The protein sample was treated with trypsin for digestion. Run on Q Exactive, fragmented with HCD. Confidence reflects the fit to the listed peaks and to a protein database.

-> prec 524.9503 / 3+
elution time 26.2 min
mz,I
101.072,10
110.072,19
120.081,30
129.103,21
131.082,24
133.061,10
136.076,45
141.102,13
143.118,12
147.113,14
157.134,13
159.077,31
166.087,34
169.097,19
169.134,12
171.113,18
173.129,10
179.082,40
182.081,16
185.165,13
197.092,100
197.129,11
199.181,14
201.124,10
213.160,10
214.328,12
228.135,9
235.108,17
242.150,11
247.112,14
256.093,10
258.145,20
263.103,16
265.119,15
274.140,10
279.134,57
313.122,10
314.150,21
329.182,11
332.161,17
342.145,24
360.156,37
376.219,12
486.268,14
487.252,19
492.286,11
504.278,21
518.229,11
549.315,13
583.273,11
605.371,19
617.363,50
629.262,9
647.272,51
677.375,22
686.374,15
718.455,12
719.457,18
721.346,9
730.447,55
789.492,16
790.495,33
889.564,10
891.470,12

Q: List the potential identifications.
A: VM[+15.9949]VGDEPVIIQQTK, probability 0.99

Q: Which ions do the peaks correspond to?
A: Q immonium = 101.072; y1-H2O = 129.103; y1 = 147.113; b2 = 247.112; y3 = 376.219; y4-H2O = 486.268; y4-NH3 = 487.252; y4 = 504.278; b5 = 518.229; b6-CH4SO = 583.273; y5 = 617.363; b6-H2O = 629.262; b6 = 647.272; y6 = 730.447